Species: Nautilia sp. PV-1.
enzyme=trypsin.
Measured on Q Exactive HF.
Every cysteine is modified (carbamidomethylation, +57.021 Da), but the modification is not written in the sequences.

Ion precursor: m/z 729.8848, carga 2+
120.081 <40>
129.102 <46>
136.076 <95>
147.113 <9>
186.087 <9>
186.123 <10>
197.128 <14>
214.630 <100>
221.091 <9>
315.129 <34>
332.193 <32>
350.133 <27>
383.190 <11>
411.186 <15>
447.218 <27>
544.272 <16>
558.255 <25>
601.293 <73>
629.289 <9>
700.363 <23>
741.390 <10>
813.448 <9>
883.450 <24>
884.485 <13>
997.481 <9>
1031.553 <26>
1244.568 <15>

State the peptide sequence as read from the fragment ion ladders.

The precursor at m/z 729.8848, charge 2+, has a neutral mass of 1457.755 Da.

We read the y series from the C-terminus, starting from water plus a proton (19.018):
y1 147.113: +128.095 = K
y? 332.193: +185.080 = a gap (could be A + N, or G + Q, in either order)
y? 447.218: +115.025 = a mass that would fit D
y? 544.272: +97.054 = P
y? 601.293: +57.021 = G
y? 700.363: +99.070 = V
y? 813.448: +113.085 = L/I
y? 884.485: +71.037 = A
y? 1031.553: +147.068 = F
From the last y ion to the intact peptide (MH+): 427.21 = an unread stretch

Stepping through the b ions from the N-terminus, beginning from a proton (1.007):
b2 186.087: +185.080 = a gap (could be A + N, or G + Q, in either order)
b3 315.129: +129.042 = E

Between the cleavages of b 315.129 and y 1031.553, by the precursor mass: 113.09 = L/I

From these steps alone: [185.080 Da]ELFALVGP[115.025 Da][185.080 Da]K. Mass does not tell L from I, so L stands for either.

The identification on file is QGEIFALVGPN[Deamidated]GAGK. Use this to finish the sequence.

- QG: calculated 185.080, observed 185.080
- N[Deamidated]: calculated 115.027, observed 115.025
- GAG: calculated 185.080, observed 185.080
The peptide's calculated mass is 1457.751 Da.

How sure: high
Fragment ions: {"imm(F)": 120.081, "y1-H2O": 129.102, "y1": 147.113, "b2": 186.087, "y2-H2O": 186.123, "b3": 315.129, "y4": 332.193, "b4-NH3": 411.186, "y5": 447.218, "y6": 544.272, "b5-NH3": 558.255, "y7": 601.293, "b6-NH3": 629.289, "y8": 700.363, "b7-H2O": 741.390, "y9": 813.448, "y10": 884.485, "y11": 1031.553}